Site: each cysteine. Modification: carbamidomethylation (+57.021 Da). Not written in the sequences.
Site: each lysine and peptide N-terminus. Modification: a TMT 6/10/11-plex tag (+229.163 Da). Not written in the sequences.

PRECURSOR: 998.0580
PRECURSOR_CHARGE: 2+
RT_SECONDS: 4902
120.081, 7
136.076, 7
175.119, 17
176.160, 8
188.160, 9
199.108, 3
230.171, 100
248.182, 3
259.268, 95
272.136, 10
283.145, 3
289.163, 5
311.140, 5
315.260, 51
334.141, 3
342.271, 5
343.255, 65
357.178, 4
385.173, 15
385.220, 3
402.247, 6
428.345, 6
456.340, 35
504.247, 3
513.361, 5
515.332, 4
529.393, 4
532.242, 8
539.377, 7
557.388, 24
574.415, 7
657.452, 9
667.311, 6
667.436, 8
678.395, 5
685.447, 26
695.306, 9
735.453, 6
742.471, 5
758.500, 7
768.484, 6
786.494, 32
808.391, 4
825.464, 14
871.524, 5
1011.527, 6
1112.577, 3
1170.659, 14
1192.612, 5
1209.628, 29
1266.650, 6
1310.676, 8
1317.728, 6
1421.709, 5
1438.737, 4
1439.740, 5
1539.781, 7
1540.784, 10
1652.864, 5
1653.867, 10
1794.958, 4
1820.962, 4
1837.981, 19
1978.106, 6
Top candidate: ILTQTPTGEFYIINR
Est. probability: 99%
Calculated mass: 1994.1040 Da | Precursor error: -1.3 ppm | Explained intensity: 75% | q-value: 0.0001 | Source protein: Putative L,D-transpeptidase YkuD (ykuD, O34816) | Taxon: Bacillus subtilis | Neutral mass: 1994.101 Da | Order taken from the database: G8-E9
Explained peaks: {"175.119": "y(1)", "289.163": "y(2)", "402.247": "y(3)", "515.332": "y(4)", "678.395": "y(5)", "825.464": "y(6)", "1011.527": "y(8)", "1112.577": "y(9)", "1209.628": "y(10)", "1310.676": "y(11)", "1438.737": "y(12)", "1539.781": "y(13)", "1652.864": "y(14)", "343.255": "b(1)", "456.340": "b(2)", "557.388": "b(3)", "685.447": "b(4)", "786.494": "b(5)", "1170.659": "b(9)", "1317.728": "b(10)", "272.136": "y(2)-NH3", "385.220": "y(3)-NH3", "1192.612": "y(10)-NH3", "1421.709": "y(12)-NH3", "539.377": "b(3)-H2O", "667.436": "b(4)-H2O", "768.484": "b(5)-H2O", "315.260": "a(1)", "428.345": "a(2)", "529.393": "a(3)", "657.452": "a(4)", "758.500": "a(5)", "199.108": "int. TP", "283.145": "int. FY-CO", "311.140": "int. FY", "334.141": "int. GEF", "357.178": "int. TPTG", "385.173": "int. PTGE", "532.242": "int. PTGEF", "695.306": "int. PTGEFY", "120.081": "imm F", "136.076": "imm Y", "230.171": "whole tag", "1439.740": "y(12) M+1", "1540.784": "y(13) M+1"}

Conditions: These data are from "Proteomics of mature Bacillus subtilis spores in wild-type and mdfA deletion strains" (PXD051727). Origin (species): Bacillus subtilis PY79. Conditions of this sample: strain: PY79; material: mature spores; extract: high pH reversed-phase peptide fraction; fraction: 6. The sample was digested using trypsin. The data come from Orbitrap Fusion.